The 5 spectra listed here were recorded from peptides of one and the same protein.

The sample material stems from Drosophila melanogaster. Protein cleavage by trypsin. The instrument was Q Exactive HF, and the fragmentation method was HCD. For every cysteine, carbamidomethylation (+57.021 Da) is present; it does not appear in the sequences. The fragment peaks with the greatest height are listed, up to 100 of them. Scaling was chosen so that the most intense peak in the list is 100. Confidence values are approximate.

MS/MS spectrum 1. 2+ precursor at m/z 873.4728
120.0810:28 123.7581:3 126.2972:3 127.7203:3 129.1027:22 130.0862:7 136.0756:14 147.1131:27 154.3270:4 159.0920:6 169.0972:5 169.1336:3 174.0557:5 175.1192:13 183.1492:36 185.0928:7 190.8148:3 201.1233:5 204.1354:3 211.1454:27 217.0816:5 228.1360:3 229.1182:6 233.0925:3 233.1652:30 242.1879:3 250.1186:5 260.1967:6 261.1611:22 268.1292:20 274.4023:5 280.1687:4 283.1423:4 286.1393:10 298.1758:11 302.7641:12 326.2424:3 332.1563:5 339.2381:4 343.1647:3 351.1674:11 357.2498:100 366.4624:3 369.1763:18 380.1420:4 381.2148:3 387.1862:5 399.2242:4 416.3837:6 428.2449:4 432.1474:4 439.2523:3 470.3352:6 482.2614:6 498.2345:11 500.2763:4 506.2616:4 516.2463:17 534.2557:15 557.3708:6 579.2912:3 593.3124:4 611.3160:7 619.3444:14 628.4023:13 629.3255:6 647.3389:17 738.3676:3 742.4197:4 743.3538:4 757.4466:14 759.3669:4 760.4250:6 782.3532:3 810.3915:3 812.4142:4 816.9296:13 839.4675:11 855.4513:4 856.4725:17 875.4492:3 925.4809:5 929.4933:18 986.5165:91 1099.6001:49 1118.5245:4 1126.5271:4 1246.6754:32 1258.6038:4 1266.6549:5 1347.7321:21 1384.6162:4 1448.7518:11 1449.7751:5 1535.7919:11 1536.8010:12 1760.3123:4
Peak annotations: 120.0810 = immonium F, 129.1027 = y1-H2O, 130.0862 = y1-NH3, 147.1131 = y1, 183.1492 = a2, 185.0928 = PS internal, 201.1233 = SL internal, 211.1454 = b2, 228.1360 = IGG internal, 233.1652 = FI-CO internal, 242.1879 = y2-H2O, 260.1967 = y2, 261.1611 = FI internal, 268.1292 = PST-H2O internal, 280.1687 = b3-H2O, 286.1393 = PST internal, 298.1758 = b3, 339.2381 = y3-H2O, 357.2498 = y3, 381.2148 = b4-H2O, 387.1862 = PSTT internal, 399.2242 = b4, 470.3352 = y4, 482.2614 = b5-H2O, 500.2763 = b5, 534.2557 = PSTTF internal, 557.3708 = y5, 619.3444 = a6, 628.4023 = y6, 629.3255 = b6-H2O, 647.3389 = b6, 742.4197 = b7-H2O, 757.4466 = y7, 760.4250 = b7, 816.9296 = y16(2+), 855.4513 = y8-NH3, 929.4933 = y9, 986.5165 = y10, 1099.6001 = y11, 1118.5245 = b11, 1246.6754 = y12, 1258.6038 = b13-H2O, 1347.7321 = y13, 1448.7518 = y14, 1535.7919 = y15, 1536.8010 = y15 13C
Proposed peptide: LPSTTFIGGDEASLPLK
Reliability: high, 99%

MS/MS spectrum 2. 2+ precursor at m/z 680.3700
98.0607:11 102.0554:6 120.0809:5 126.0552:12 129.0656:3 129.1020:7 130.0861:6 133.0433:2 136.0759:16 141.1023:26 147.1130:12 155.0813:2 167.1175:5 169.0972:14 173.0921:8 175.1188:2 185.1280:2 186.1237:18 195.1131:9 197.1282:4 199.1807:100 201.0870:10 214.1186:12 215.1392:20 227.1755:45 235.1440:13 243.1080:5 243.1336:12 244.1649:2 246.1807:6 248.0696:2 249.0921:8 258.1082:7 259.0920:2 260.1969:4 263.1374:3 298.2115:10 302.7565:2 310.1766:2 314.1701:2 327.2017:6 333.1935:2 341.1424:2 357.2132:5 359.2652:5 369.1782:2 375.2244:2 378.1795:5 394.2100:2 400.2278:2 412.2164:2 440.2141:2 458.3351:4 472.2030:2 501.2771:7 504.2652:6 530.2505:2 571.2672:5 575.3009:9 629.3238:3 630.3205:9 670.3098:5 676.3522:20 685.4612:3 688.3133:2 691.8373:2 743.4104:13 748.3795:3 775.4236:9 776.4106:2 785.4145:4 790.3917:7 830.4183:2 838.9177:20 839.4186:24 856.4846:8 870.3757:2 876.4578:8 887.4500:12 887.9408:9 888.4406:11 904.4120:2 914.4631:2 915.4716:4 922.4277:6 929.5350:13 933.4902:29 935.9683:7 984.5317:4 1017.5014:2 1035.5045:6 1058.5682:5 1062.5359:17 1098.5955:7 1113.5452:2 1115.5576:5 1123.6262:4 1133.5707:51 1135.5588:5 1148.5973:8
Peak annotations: 102.0554 = immonium E, 129.1020 = y1-H2O, 130.0861 = y1-NH3, 147.1130 = y1, 155.0813 = TA-H2O internal, 173.0921 = TA internal, 185.1280 = IA internal, 199.1807 = a2, 201.0870 = AE internal, 227.1755 = b2, 246.1807 = y2, 258.1082 = AEG internal, 259.0920 = EE internal, 298.2115 = b3, 314.1701 = IAE internal, 357.2132 = y3-H2O, 375.2244 = y3, 504.2652 = y4, 575.3009 = y5, 676.3522 = y6, 775.4236 = y7, 856.4846 = b9, 876.4578 = y8, 915.4716 = y9-H2O, 933.4902 = y9, 1062.5359 = y10, 1115.5576 = y11-H2O, 1133.5707 = y11
Proposed peptide: LIAEGTVTAEEVK
Reliability: high, 99%

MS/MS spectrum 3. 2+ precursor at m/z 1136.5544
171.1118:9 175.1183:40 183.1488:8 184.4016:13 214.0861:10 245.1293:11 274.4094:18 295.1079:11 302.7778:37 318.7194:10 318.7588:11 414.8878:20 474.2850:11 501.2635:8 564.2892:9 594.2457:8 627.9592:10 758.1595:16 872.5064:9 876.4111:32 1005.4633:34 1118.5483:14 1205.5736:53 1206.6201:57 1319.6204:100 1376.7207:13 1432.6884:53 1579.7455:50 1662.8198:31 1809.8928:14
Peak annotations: 171.1118 = b2, 175.1183 = y1, 295.1079 = FM(ox) internal, 474.2850 = y3, 876.4111 = y6, 1005.4633 = y7, 1118.5483 = y8, 1205.5736 = y9, 1319.6204 = y10, 1432.6884 = y11, 1579.7455 = y12
Proposed peptide: IGVEFM(ox)FINSLEQCNWIR
Reliability: high, 99%

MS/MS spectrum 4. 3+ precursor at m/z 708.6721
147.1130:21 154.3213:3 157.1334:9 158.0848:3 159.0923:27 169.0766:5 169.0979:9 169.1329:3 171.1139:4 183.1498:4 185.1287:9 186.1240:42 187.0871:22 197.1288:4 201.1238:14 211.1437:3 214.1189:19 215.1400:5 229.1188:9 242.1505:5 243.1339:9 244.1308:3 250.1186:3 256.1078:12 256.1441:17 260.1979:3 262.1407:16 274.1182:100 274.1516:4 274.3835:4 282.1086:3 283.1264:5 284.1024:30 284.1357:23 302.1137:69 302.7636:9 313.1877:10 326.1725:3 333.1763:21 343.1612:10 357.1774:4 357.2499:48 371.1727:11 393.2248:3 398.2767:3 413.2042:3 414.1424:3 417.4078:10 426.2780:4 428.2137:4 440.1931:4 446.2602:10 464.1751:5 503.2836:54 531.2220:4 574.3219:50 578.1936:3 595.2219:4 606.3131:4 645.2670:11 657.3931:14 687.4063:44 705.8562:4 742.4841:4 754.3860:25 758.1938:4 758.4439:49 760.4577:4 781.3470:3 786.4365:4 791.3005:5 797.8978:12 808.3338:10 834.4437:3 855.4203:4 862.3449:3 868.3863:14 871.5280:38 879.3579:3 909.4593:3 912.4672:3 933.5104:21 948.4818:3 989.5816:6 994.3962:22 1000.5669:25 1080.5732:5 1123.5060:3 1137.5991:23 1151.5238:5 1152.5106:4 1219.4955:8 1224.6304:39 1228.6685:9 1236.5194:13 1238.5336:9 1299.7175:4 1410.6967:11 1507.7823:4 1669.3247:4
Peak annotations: 147.1130 = y1, 159.0923 = immonium W, 260.1979 = y2, 274.1182 = a2, 284.1024 = b2-H2O, 302.1137 = b2, 326.1725 = DPL internal, 357.2499 = y3, 371.1727 = SPW internal, 413.2042 = LDSP internal, 657.3931 = y6, 705.8562 = y12(2+), 754.3860 = y13(2+), 786.4365 = y7, 797.8978 = y14(2+), 855.4203 = y15(2+), 933.5104 = y8, 1080.5732 = y9, 1137.5991 = y10, 1224.6304 = y11, 1410.6967 = y12, 1507.7823 = y13
Proposed peptide: DWLDSPWSGFFEGKDPLK
Reliability: high, 99%

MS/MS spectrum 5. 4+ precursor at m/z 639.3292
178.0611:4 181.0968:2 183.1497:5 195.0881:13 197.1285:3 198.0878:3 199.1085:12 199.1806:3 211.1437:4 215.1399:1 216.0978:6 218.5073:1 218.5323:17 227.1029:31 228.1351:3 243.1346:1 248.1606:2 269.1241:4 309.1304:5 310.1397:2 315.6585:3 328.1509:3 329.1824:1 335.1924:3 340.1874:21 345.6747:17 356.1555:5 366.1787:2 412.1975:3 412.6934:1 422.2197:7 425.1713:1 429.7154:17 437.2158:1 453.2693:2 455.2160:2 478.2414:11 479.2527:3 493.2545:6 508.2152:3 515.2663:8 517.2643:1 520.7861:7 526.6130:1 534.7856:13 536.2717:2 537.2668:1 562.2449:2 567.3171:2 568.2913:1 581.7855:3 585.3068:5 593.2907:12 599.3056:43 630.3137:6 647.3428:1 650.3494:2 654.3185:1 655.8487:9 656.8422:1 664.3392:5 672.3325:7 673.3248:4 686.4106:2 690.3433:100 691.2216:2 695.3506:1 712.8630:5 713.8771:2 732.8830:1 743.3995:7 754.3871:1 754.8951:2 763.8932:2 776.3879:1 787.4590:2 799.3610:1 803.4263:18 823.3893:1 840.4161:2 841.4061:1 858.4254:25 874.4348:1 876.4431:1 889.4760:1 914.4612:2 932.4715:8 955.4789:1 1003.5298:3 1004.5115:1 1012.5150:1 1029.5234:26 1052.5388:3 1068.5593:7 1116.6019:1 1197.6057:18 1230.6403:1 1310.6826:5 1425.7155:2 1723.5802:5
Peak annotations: 181.0968 = TP-H2O internal, 183.1497 = PL-CO internal, 195.0881 = b2, 198.0878 = NT-H2O internal, 199.1085 = TP internal, 211.1437 = PL internal, 215.1399 = LE-CO internal, 216.0978 = NT internal, 227.1029 = PE internal, 228.1351 = NI internal, 243.1346 = LE internal, 248.1606 = y2, 269.1241 = PGN internal, 309.1304 = b3, 310.1397 = TPE-H2O internal, 315.6585 = b6(2+), 328.1509 = TPE internal, 329.1824 = INT internal, 335.1924 = y3, 340.1874 = PLE internal, 345.6747 = y7(2+), 356.1555 = PGNS internal, 366.1787 = HLD internal, 422.2197 = b4, 429.7154 = b8(2+), 437.2158 = AHLD internal, 453.2693 = PLEI internal, 455.2160 = DPLE internal, 478.2414 = b9(2+), 493.2545 = b5, 515.2663 = y10(2+), 534.7856 = b10(2+), 536.2717 = y5, 567.3171 = PLEIN internal, 593.2907 = y6, 599.3056 = b11(2+), 630.3137 = b6, 647.3428 = b12-NH3(2+), 655.8487 = b12(2+), 672.3325 = y7-H2O, 673.3248 = y7-NH3, 690.3433 = y7, 712.8630 = b13(2+), 743.3995 = b7, 754.3871 = b14-H2O(2+), 754.8951 = b14-H2O(2+) 13C, 803.4263 = y8, 840.4161 = b8-H2O, 841.4061 = b8-NH3, 858.4254 = b8, 876.4431 = b16(2+), 914.4612 = y9-H2O, 932.4715 = y9, 955.4789 = b9, 1029.5234 = y10, 1068.5593 = b10, 1197.6057 = b11, 1310.6826 = b12
Proposed peptide: GHNIAHLDPLEINTPELPGNSSTK
Reliability: high, 99%

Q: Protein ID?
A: 2-oxoglutarate dehydrogenase, mitochondrial (Ogdh1, A8JNU6).

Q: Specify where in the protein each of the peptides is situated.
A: GHNIAHLDPLEINTPELPGNSSTK (141-164), LPSTTFIGGDEASLPLK (183-199), IGVEFMFINSLEQCNWIR (213-230), LIAEGTVTAEEVK (538-550), DWLDSPWSGFFEGKDPLK (577-594).

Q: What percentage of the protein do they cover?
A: 90 of 1105 residues; coverage 8%.